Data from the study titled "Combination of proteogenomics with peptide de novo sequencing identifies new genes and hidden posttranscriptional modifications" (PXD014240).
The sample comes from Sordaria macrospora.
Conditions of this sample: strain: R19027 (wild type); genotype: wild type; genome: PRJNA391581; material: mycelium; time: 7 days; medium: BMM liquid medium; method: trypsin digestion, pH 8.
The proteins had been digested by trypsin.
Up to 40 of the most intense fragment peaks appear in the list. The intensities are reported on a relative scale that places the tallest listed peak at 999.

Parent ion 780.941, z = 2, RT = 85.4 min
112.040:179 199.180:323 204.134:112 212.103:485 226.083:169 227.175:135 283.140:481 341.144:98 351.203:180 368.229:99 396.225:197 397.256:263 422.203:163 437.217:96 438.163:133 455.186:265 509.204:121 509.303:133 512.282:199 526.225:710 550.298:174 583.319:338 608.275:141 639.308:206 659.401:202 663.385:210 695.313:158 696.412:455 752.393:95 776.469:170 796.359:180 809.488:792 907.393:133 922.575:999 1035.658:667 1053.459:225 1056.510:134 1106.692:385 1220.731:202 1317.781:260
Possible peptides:
1) (+42.01)-SNPNALLLLADHIK [0.99]
Calculated mass: 1559.8671 Da | Explained intensity: 77% | Backbone bonds with an ion: 10 of 13 | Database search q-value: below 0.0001 | Protein: t-SNARE coiled-coil homology domain-containing protein (SMACR_02329, A0A8S8ZVR3) | Residues: 2-15 | Species: Sordaria macrospora | Order not shown by the fragments: S1-N2, H12-K14
Annotated peaks: 922.58 y8 | 809.49 y7 | 526.23 b5 | 1035.66 y9 | 212.10 int NP | 283.14 int PNA | 696.41 y6 | 1106.69 y10 | 583.32 y5 | 199.18 int LL-CO | 455.19 b4 | 397.26 y3 | 1317.78 y12 | 639.31 b6 | 1220.73 y11 | 659.40 y12++ | 512.28 y4 | 396.23 int PNAL | 226.08 b2-H2O | 227.18 int LL | 438.16 b4-NH3 | 509.20 b5-NH3 | 341.14 b3 | 752.39 b7